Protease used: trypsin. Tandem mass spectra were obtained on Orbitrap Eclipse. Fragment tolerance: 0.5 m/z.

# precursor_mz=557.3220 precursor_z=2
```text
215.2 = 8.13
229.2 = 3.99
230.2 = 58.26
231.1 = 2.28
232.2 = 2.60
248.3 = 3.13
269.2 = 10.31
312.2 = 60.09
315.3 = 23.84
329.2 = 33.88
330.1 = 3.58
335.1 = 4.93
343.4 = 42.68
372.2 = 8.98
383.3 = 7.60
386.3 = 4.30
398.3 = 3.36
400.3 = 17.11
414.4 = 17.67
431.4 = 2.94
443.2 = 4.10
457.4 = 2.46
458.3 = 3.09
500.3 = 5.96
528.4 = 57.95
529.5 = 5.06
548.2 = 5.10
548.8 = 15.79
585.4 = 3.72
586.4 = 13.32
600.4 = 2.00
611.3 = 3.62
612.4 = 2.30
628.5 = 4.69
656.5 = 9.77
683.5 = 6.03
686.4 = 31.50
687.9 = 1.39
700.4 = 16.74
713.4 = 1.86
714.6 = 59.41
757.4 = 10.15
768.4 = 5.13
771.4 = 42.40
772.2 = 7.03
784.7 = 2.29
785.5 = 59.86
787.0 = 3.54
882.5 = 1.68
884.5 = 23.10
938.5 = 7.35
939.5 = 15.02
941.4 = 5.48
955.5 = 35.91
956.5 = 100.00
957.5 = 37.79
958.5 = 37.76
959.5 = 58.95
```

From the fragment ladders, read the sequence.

With m/z 557.3220 and charge 2+, the precursor has a neutral mass of 1112.629 Da.

y ladder, read from the C-terminal end, beginning with water plus a proton (19.018):
y2 232.2: +213.2 = tentatively G + R, or N + V, order unknown
y3 329.2: +97.0 = P
y4 400.3: +71.1 = A
y5 586.4: +186.1 = W
y6 700.4: +114.0 = N
y7 771.4: +71.0 = A
From the final y ion to the whole peptide (MH+): 342.2 = L/I with the terminal +229.16

b series, N-terminal residue first, counted from a proton (1.007):
b1 343.4: +342.4 = L/I with the terminal +229.16
b2 414.4: +71.0 = A
b3 528.4: +114.0 = N
b4 714.6: +186.2 = W
b5 785.5: +70.9 = A
b6 882.5: +97.0 = P
b7 939.5: +57.0 = G
Last b ion to whole peptide (MH+, less water): 156.1 = R

The matching peptide is [TMT6plex]-LANWAPGR; 1112.629 Da is its calculated mass. The ladders do not distinguish L from I.

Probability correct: 99%
Fragment annotation:
mz,ion
215.2,y2-NH3
232.2,y2
312.2,y3-NH3
315.3,a1
329.2,y3
343.4,b1
383.3,y4-NH3
400.3,y4
414.4,b2
500.3,a3
528.4,b3
529.5,b3 M+1
586.4,y5
683.5,y6-NH3
700.4,y6
714.6,b4
768.4,b5-NH3
771.4,y7
772.2,y7 M+1
785.5,b5
882.5,b6
939.5,b7